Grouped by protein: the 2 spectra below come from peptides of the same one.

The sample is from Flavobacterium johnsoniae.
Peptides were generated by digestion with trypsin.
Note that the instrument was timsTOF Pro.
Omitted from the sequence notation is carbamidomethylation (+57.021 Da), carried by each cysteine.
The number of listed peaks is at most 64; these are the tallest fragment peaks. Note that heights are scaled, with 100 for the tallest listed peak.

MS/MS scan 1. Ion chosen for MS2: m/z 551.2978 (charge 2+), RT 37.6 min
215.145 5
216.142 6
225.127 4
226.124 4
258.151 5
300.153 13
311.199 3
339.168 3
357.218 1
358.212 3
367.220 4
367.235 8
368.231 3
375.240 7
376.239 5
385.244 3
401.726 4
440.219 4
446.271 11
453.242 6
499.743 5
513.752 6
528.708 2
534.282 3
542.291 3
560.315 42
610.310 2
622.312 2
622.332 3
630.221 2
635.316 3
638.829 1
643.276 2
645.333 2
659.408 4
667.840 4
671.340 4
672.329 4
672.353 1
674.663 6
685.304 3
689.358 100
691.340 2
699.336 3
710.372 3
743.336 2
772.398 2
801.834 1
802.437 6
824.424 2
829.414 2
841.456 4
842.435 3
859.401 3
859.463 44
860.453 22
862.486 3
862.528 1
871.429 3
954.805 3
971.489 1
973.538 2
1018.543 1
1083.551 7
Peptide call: ELGIENATVR, 99%
What each peak is: 225.13 (b2-18) | 300.15 (b3) | 357.22 (y3-18) | 358.21 (y3-17) | 375.24 (y3) | 401.73 (y7^2) | 446.27 (y4) | 542.29 (b5) | 560.32 (y5) | 671.34 (y6-18) | 672.33 (y6-17) | 689.36 (y6) | 802.44 (y7) | 841.46 (y8-18) | 842.44 (y8-17) | 859.46 (y8)

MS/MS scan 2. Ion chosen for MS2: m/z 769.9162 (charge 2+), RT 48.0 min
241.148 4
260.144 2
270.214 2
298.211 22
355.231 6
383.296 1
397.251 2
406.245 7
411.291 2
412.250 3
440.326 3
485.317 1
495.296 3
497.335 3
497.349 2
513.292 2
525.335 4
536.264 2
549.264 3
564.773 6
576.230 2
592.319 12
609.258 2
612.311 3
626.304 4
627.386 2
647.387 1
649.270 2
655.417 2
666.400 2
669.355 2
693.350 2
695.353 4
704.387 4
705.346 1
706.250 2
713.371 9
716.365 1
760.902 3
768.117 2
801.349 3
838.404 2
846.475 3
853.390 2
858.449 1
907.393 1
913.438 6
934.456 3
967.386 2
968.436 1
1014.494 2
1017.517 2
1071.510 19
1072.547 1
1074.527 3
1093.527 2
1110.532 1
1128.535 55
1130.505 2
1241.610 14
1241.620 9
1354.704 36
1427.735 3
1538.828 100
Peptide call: IALIGGTGYTGEMKK, 99%
What each peak is: 260.14 (int(MK)) | 270.21 (a3) | 298.21 (b3) | 355.23 (int(ALIG)) | 406.25 (y3) | 411.29 (b4) | 525.34 (b6) | 536.26 (y10^2) | 564.77 (y11^2) | 592.32 (y5) | 612.31 (y12-18^2) | 669.36 (y13-17^2) | 693.35 (y6) | 713.37 (y14^2) | 760.90 (precursor-18^2) | 838.40 (y7-18) | 846.48 (b9) | 913.44 (y8) | 1014.49 (y9) | 1071.51 (y10) | 1110.53 (y11-18) | 1128.54 (y11) | 1241.62 (y12) | 1354.70 (y13) | 1538.83 (precursor)

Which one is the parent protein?
Phosphoenolpyruvate carboxykinase (ATP) (pckA, A5FK68).

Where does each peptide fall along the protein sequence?
ELGIENATVR (15-24), IALIGGTGYTGEMKK (187-201).

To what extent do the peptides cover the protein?
Out of 534 residues, 25; that is 5%.